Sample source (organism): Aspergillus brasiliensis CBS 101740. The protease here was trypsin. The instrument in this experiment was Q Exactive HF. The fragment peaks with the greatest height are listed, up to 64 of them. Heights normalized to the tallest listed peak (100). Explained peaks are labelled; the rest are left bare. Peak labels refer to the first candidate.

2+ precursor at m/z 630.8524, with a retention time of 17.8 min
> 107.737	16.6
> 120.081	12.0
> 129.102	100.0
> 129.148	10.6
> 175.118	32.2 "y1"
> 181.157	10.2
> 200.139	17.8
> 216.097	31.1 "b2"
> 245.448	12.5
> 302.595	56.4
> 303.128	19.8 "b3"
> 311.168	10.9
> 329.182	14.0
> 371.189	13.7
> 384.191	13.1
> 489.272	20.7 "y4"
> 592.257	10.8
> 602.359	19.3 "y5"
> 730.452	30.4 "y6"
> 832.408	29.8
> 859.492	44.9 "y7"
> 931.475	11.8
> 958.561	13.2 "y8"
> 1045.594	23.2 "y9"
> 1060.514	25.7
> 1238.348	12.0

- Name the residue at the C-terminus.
  Residue: arginine (R).

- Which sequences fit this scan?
  * TNSVEKINSLR | 90%

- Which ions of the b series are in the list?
  b2 and b3.

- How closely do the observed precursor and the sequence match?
  The error is +5.5 ppm relative to the theoretical m/z of 630.8490.